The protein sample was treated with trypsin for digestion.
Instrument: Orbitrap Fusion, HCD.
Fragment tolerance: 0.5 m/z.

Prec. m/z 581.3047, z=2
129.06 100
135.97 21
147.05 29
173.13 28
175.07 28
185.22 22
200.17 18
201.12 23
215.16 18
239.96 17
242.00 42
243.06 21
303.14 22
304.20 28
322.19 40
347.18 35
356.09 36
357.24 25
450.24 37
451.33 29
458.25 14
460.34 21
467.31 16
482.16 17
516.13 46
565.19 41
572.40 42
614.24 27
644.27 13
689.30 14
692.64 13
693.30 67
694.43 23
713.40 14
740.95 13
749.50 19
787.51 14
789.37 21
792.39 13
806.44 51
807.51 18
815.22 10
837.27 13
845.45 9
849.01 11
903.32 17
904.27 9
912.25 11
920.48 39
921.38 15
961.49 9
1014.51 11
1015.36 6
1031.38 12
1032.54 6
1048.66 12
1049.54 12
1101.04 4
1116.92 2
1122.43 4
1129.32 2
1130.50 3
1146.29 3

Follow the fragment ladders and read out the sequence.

The 2+ precursor at m/z 581.3047 corresponds to a neutral mass of 1160.595 Da.

We read the y series from the C-terminus, starting from water plus a proton (19.018):
y1 175.07: +156.05 = R
y? 303.14: +128.07 = a gap that could be K/Q, or A + G
y? 450.24: +147.10 = F
y? 565.19: +114.95 = D
y? 693.30: +128.11 = K/Q
y? 806.44: +113.14 = L/I
y? 920.48: +114.04 = N
Last y ion to whole peptide (MH+): 241.12 = a gap that could be K/Q + L/I

b ladder, starting at 1.007 for a proton, read from the N-terminus:
b2 242.00: +240.99 = a gap that could be K/Q + L/I
b3 356.09: +114.09 = N

From these steps alone: <240.99>NL(K/Q)DF<128.07>R. Each L may be isoleucine.

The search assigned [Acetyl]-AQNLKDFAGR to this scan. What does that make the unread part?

Gap 240.99 -> [Acetyl]-AQ (241.106)
Gap 128.07 -> AG (128.059)
Peptide mass: 1160.594 Da (calculated).

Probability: 99%
Fragment ions: y6 = 693.30 | y7 = 806.44 | b2 = 242.00 | prec-18(2+) = 572.40 | y5 = 565.19 | y8 = 920.48 | y4 = 450.24 | b3 = 356.09 | y6(2+) = 347.18 | y1 = 175.07 | y6 13C = 694.43 | y3 = 303.14 | y7-17 = 789.37 | y2-17 = 215.16 | y7 13C = 807.51 | y8 13C = 921.38